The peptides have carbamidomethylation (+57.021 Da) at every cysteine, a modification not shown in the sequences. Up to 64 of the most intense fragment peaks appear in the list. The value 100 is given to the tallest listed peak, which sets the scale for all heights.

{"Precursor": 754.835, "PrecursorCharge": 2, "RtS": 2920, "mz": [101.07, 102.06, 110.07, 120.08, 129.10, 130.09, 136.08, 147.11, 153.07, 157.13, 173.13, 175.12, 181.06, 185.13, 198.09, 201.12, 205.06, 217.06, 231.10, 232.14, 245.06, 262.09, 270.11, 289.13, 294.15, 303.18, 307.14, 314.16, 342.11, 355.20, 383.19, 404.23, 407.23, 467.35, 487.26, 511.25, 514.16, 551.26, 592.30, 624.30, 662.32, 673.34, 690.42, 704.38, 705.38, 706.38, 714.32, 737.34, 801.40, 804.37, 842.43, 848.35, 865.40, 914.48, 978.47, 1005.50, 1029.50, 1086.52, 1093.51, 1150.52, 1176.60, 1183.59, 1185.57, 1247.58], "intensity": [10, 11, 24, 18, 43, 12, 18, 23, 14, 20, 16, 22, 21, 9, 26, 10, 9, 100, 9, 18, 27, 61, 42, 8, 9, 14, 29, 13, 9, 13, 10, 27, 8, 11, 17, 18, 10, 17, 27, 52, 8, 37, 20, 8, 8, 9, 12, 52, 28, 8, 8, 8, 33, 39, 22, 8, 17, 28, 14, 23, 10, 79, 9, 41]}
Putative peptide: M(+15.99)NPGDLQWM(+15.99)TAGR (99%)
Modified residues: oxidation on M1 and oxidation on M9; Theoretical neutral mass: 1507.6548 Da; Bonds covered: 9 of 12; Organism: Homo sapiens
Fragment assignments: 101.07 = Q immonium, 175.12 = y1, 198.09 = b2-CH4SO, 232.14 = y2, 245.06 = b2-NH3, 262.09 = b2, 270.11 = internal PGD, 303.18 = y3, 342.11 = b3-NH3, 383.19 = internal PGDL, 404.23 = y4, 487.26 = y5-CH4SO, 511.25 = internal PGDLQ, 514.16 = b5-NH3, 551.26 = y5, 592.30 = y11-CH4SO(2+), 624.30 = y11(2+), 673.34 = y6-CH4SO, 737.34 = y6, 801.40 = y7-CH4SO, 865.40 = y7, 914.48 = y8-CH4SO, 1029.50 = y9-CH4SO, 1086.52 = y10-CH4SO, 1093.51 = y9, 1183.59 = y11-CH4SO, 1247.58 = y11

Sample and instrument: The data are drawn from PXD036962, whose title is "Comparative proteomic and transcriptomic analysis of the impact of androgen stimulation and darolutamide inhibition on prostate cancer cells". Species: Homo sapiens. Sample conditions: strain: VCaP; material: prostate cancer cell line. Cleaved with trypsin. Spectra were acquired by HCD fragmentation; the instrument was Q Exactive Plus.